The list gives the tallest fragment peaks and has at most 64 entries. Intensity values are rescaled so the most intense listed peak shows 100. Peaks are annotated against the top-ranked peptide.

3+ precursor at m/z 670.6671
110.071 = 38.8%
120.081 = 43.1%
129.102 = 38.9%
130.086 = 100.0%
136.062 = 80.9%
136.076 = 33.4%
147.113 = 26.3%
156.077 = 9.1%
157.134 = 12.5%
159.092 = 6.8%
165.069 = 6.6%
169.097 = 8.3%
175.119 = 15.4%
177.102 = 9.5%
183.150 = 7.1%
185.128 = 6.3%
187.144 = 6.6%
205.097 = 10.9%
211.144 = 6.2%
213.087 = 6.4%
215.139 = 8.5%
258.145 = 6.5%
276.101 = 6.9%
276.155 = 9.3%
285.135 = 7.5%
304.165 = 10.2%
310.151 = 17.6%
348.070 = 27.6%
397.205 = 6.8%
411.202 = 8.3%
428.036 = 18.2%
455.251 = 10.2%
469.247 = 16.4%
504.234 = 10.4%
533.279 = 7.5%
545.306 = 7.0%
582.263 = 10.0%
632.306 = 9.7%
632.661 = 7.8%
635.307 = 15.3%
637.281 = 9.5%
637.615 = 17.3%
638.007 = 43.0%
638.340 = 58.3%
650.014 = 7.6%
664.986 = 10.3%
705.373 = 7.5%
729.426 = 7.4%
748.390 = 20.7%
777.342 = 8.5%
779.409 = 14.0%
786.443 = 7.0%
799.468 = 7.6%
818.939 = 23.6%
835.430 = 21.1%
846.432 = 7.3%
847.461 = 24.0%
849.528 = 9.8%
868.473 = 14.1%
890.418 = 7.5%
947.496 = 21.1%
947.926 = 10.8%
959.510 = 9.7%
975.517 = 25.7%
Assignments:
* 110.07 = immonium H
* 120.08 = immonium F
* 129.10 = y1-18
* 130.09 = y1-17
* 147.11 = y1
* 258.15 = y2-18
* 276.16 = y2
* 285.14 = b2
* 469.25 = b8-98^2
* 533.28 = b9-98^2
* 582.26 = b9^2
* 635.31 = y5
* 638.01 = precursor-98^3
* 638.34 = precursor-98^3 M+1
* 664.99 = precursor-17^3
* 748.39 = y6
* 847.46 = y7
* 975.52 = y8
Likeliest peptide: HFDKIT[Phospho]NVQVIMEVEK
ID confidence: 90%
Next best: nothing close
Modified residues: phosphorylation on T6; Calculated mass: 2008.9693 Da; Matched intensity: 46%; Cleavages seen: 7 of 15; Protein's organism: Pseudomonas aeruginosa; Neutral mass: 2008.979 Da; Residues whose order the peaks leave open: H1-F2, D3-V8, M12-V14

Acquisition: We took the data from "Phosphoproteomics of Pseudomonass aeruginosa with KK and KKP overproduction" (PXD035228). Taxonomy: Pseudomonas aeruginosa PAO1. Recorded for this sample: strain: PAO1; genotype: overexpression of pfkA-pfkB-pfpC (KKP) from pHERD20T; treatment: L-arabinose induction; medium: LB with ampicillin. Cleavage enzyme: trypsin. Fragmentation by HCD; spectra measured on Q Exactive HF.